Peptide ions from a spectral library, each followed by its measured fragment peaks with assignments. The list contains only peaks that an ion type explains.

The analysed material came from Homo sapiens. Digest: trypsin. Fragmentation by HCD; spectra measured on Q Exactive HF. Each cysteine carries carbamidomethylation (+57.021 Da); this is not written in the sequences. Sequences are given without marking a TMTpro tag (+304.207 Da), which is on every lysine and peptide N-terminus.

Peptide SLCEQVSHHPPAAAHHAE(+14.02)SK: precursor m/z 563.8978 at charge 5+
(101.071 10) imm. Q
(102.055 20) imm. E
(110.072 100) imm. H
(209.103 7) internal AH
(225.098 9) internal SH
(275.125 8) internal HH
(290.081 5) internal CE
(305.215 13) cleaved tag
(344.147 9) internal SHH-H2O
(362.157 7) internal SHH
(392.247 50) b1
(445.257 14) y5++
(451.320 13) y1
(477.336 10) a2
(487.321 9) b2-H2O
(505.331 58) b2
(538.353 19) y2
(545.284 13) internal PPAAAH
(637.369 5) a3
(665.363 22) b3
(668.870 12) y10++
(681.411 29) y3
(717.396 57) y11++
(752.449 29) y4
(794.406 13) b4
(889.509 11) y5
(922.463 7) b5
Confidence: 0.90